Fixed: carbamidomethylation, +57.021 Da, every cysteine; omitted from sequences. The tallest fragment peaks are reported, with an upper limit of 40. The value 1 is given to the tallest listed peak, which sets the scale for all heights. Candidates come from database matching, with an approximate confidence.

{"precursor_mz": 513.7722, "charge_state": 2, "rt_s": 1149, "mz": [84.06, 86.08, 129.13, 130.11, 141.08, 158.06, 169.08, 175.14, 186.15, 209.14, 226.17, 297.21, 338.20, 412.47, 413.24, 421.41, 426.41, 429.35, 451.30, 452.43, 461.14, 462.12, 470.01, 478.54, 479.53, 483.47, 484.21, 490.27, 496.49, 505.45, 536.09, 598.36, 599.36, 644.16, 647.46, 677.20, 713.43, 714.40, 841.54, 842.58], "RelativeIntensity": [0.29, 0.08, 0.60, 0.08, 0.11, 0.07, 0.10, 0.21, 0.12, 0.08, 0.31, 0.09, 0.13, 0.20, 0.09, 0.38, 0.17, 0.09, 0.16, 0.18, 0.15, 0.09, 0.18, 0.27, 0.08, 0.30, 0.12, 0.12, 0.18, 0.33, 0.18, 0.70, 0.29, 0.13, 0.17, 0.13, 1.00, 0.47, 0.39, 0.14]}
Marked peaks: [(86.08, "L/I immonium"), (169.08, "b2-NH3"), (175.14, "y1"), (186.15, "b2"), (297.21, "b3-NH3"), (338.20, "y2"), (421.41, "y6++"), (429.35, "b4"), (451.30, "y3"), (478.54, "y7++"), (598.36, "y4"), (599.36, "y4 M+1"), (713.43, "y5"), (714.40, "y5 M+1"), (841.54, "y6"), (842.58, "y6 M+1")]
Candidate: ANKDFLYR
ID confidence: almost certain
Elemental formula: C47H71N13O13
Calculated monoisotopic mass: 1025.5294 Da
Protein: NADPH--hemoprotein reductase (TGME49_219630, S8G8K4)
Observed mass: 1025.530 Da
Order not shown by the fragments: none

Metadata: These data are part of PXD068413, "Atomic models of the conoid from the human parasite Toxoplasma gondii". Sample species: Toxoplasma gondii. Digest: trypsin. What were the spectra measured on? Orbitrap Eclipse. Expect fragment mass errors of up to 0.5 m/z.